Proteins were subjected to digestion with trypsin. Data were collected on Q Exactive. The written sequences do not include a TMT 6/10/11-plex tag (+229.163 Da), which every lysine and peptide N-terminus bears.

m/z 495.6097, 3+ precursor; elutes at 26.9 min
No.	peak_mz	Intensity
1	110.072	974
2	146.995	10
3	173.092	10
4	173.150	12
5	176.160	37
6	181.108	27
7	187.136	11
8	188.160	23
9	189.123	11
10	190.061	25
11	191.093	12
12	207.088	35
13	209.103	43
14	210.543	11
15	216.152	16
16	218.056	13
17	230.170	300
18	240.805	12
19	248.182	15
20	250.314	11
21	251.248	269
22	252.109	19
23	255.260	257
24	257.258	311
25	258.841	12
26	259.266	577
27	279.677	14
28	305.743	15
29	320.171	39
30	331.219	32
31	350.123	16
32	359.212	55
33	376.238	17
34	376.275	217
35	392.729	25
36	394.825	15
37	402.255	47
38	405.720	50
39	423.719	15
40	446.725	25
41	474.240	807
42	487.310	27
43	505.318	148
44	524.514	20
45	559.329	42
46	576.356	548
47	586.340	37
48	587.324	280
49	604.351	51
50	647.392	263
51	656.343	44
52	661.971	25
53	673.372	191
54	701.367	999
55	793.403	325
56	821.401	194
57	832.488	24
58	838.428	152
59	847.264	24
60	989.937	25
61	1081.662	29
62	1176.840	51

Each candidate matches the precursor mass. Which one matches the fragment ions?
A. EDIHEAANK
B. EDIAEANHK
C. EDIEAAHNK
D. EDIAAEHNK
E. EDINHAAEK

Option E, EDINHAAEK.

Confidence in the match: high
What each peak is:
mz,ion
110.072,immonium H
181.108,int(HA-CO)
209.103,int(HA)
230.170,cleaved tag
252.109,int(NH)
279.677,y3-H2O++
331.219,a1+
359.212,b1+
376.275,y1+
392.729,y5++
446.725,b6-NH3++
474.240,b2+
487.310,y2-H2O+
505.318,y2+
559.329,a3+
576.356,y3+
587.324,b3+
647.392,y4+
673.372,a4+
701.367,b4+
821.401,b5-NH3+
838.428,b5+